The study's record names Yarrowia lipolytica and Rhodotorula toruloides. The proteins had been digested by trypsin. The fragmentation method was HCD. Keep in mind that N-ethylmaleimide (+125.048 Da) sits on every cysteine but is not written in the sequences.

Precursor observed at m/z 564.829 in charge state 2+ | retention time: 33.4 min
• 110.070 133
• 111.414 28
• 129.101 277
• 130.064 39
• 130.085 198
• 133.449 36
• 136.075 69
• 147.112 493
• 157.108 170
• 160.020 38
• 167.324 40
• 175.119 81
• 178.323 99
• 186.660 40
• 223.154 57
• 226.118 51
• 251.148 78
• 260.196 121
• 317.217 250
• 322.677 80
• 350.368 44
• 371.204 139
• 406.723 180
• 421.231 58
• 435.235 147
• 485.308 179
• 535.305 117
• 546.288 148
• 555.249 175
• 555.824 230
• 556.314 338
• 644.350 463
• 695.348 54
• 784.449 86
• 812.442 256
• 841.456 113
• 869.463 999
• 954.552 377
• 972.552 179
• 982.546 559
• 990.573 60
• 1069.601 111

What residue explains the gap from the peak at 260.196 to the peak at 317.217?
The gap amounts to 57.021; the matching residue is glycine (G) at residue mass 57.021.

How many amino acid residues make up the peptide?
Number of residues: 10.

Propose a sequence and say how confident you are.
RPLYNPAGIK
Certainty: high

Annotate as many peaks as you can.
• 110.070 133 ?
• 111.414 28 ?
• 129.101 277 y1-H2O
• 130.064 39 ?
• 130.085 198 y1-NH3
• 133.449 36 ?
• 136.075 69 imm Y
• 147.112 493 y1
• 157.108 170 ?
• 160.020 38 ?
• 167.324 40 ?
• 175.119 81 ?
• 178.323 99 ?
• 186.660 40 ?
• 223.154 57 ?
• 226.118 51 int(PAG)
• 251.148 78 ?
• 260.196 121 y2
• 317.217 250 y3
• 322.677 80 b5^2+
• 350.368 44 ?
• 371.204 139 b6^2+
• 406.723 180 b7^2+
• 421.231 58 ?
• 435.235 147 b8^2+
• 485.308 179 y5
• 535.305 117 ?
• 546.288 148 ?
• 555.249 175 ?
• 555.824 230 precursor-H2O^2+
• 556.314 338 precursor-NH3^2+
• 644.350 463 b5
• 695.348 54 ?
• 784.449 86 a7
• 812.442 256 b7
• 841.456 113 ?
• 869.463 999 b8
• 954.552 377 a9
• 972.552 179 y9
• 982.546 559 b9
• 990.573 60 ?
• 1069.601 111 ?

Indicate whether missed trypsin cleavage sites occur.
It has none.

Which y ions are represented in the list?
y1, y2, y3, y5 and y9.

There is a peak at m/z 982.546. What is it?
What appears at m/z 982.546 is b9, namely the first 9 residues (RPLYNPAGI), charge 1+.